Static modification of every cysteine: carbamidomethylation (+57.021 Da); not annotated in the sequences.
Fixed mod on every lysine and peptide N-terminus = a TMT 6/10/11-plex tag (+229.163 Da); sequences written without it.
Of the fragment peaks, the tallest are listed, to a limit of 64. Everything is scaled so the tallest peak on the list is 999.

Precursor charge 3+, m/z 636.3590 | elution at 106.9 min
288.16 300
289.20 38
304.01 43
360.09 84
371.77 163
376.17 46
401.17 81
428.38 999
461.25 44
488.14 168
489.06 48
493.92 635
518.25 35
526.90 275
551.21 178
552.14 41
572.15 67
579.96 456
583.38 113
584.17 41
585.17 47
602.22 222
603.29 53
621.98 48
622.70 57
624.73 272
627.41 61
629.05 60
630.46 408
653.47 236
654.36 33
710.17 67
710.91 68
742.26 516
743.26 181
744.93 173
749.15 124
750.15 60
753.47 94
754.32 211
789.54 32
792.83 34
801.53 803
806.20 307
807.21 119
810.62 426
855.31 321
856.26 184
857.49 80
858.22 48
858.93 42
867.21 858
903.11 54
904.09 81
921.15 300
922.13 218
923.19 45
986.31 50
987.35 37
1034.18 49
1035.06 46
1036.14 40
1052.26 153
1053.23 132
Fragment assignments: 288.16 = y2 | 371.77 = b5^2 | 401.17 = y3 | 461.25 = y8^2 | 488.14 = y4 | 489.06 = y4+i | 493.92 = b7^2 | 526.90 = y9^2 | 551.21 = b8^2 | 572.15 = b3 | 579.96 = b9^2 | 583.38 = y10^2 | 585.17 = y5-NH3 | 602.22 = y5 | 603.29 = y5+i | 629.05 = b4 | 630.46 = p-H2O^3 | 653.47 = b10^2 | 710.17 = b11^2 | 742.26 = b5 | 743.26 = b5+i | 744.93 = b12-H2O^2 | 749.15 = y6 | 750.15 = y6+i | 754.32 = b12^2 | 801.53 = b13-H2O^2 | 806.20 = y7 | 807.21 = y7+i | 810.62 = b13^2 | 855.31 = b6 | 856.26 = b6+i | 867.21 = b14^2 | 921.15 = y8 | 922.13 = y8+i | 986.31 = b7 | 987.35 = b7+i | 1052.26 = y9
Match: TQLGLLMDGFNSLLR [99%]
Modified residues: only the fixed ones | Mass error: +0.1 ppm | Share of listed intensity explained: 77% | Cleavages seen: 12 of 14 | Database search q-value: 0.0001 | Stretches of unproven order: T1-L3

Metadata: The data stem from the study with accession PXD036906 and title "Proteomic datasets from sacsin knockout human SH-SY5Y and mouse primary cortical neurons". Source organism: Mus musculus. Proteolytic enzyme: trypsin. MS2 fragmentation method: CID. Low-resolution MS/MS; allow 0.5 m/z on fragment masses.